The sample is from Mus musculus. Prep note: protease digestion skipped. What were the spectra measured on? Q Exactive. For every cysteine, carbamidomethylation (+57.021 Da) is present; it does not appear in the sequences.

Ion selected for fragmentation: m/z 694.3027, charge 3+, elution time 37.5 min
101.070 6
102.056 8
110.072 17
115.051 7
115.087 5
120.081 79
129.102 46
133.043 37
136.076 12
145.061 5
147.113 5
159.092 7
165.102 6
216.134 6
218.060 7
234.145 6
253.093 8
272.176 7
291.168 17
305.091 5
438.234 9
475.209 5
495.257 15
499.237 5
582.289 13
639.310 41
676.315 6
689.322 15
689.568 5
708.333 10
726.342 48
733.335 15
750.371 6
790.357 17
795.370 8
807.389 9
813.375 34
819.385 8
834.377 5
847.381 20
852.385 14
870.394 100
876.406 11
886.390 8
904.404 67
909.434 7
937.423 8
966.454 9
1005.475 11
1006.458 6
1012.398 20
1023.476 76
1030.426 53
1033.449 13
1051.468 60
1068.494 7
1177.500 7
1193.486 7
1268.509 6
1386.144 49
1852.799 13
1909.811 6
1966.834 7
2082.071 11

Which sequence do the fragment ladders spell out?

The neutral mass is 2079.886 Da for the 3+ precursor at m/z 694.3027.

y series from the C-terminal end, starting value H2O + H+ (19.018):
y1 147.113: +128.095 = K
y2 234.145: +87.032 = S
y3 291.168: +57.023 = G
y4 438.234: +147.066 = F
y5 495.257: +57.023 = G
y6 582.289: +87.032 = S
y7 639.310: +57.021 = G
y8 726.342: +87.032 = S
y9 813.375: +87.033 = S
y10 870.394: +57.019 = G
y11 1030.426: +160.032 = C(+57.02)
y12 1177.500: +147.074 = F
y ion 1852.799: +675.299 = a gap, left open
y ion 1909.811: +57.012 = G
y ion 1966.834: +57.023 = G
Step from the final y ion to the whole peptide (MH+): 114.06 = possibly N, or G + G

From a start of one proton (1.007), the b ions read from the N-terminal end:
b ion 115.051: +114.044 = possibly N, or G + G
b ion 499.237: +384.186 = a gap, left open
b ion 733.335: +234.098 = possibly A + Y, or F + S, or H + P (order not shown)
b ion 790.357: +57.022 = G
b ion 847.381: +57.024 = G
b ion 904.404: +57.023 = G
b ion 1051.468: +147.064 = F
b ion 1268.509: +217.041 = possibly C(+57.02) + G (order not shown)

From b 499.237, y 1852.799 and the neutral mass: 270.14 = possibly N + R (order not shown)

Reading, N- to C-terminus: <gap 114.044>GG<gap 270.14><gap 234.098>GGGFCGSSGSGFGSK (unresolved stretches are given as masses).

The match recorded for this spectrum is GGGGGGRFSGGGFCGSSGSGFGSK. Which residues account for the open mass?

114.044 Da is GG, whose residues add up to 114.043.
270.14 Da is GGR, whose residues add up to 270.144.
234.098 Da is FS, whose residues add up to 234.100.
Peptide mass: 2079.882 Da (calculated).

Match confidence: 99%
Fragment annotation:
870.394  y10
120.081  imm(F)
1023.476  a13
904.404  b12
1051.468  b13
1030.426  y11
726.342  y8
129.102  y1-18
639.310  y7
133.043  imm(C(cam))
813.375  y9
847.381  b11
790.357  b10
291.168  y3
495.257  y5
733.335  b9
852.385  y10-18
1033.449  b13-18
1852.799  y20
582.289  y6
876.406  a12
708.333  y8-18
438.234  y4
795.370  y9-18
886.390  b12-18
819.385  a11
1177.500  y12
115.051  b2
1966.834  y22
218.060  int CG
1193.486  b14-18
1909.811  y21
216.134  y2-18
1268.509  b15
234.145  y2
147.113  y1
305.091  int CGS
145.061  int SG
499.237  b7